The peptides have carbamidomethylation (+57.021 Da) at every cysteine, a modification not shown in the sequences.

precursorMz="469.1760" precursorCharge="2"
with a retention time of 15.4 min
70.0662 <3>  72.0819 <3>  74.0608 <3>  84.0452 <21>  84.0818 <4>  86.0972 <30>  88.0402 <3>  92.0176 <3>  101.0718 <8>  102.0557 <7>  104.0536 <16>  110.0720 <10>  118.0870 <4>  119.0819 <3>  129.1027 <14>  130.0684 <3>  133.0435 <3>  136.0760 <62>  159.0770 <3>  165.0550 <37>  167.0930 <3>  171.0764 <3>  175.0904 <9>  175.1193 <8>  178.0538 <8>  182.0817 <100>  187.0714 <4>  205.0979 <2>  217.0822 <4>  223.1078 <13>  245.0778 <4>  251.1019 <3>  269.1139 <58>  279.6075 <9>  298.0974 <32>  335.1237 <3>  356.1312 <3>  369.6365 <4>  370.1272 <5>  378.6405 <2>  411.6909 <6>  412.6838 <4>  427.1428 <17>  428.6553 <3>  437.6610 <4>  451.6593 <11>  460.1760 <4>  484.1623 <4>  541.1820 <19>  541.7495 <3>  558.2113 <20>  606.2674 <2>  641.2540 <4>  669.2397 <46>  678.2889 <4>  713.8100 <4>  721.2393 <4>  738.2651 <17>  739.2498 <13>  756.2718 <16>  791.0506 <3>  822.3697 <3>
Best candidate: CHEGGQSY
Chance of being right: 99%
Not ruled out: none found
Mods: only the fixed ones; Calculated mass: 936.3396 Da; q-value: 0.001; From protein: Fibronectin (FN1, P02751); Residues: 141-148; Measured neutral mass: 936.337 Da
Marked peaks: 84.05 [imm(E-H2O)]; 101.07 [imm(Q)]; 102.06 [imm(E)]; 110.07 [imm(H)]; 133.04 [a1]; 136.08 [imm(Y)]; 159.08 [internal EG-CO]; 182.08 [y1]; 187.07 [internal EG]; 251.10 [y2-H2O]; 269.11 [y2]; 298.10 [b2]; 335.12 [b6(2+)]; 369.64 [b7-H2O(2+)]; 370.13 [b7-NH3(2+)]; 378.64 [b7(2+)]; 427.14 [b3]; 460.18 [precursor-H2O(2+)]; 484.16 [b4]; 541.18 [b5]; 669.24 [b6]; 738.27 [b7-H2O]; 739.25 [b7-NH3]; 756.27 [b7]

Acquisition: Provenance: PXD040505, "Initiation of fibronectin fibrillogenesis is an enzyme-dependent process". Organism: Homo sapiens. The peptides result from digestion with trypsin. Fragmentation was carried out by HCD.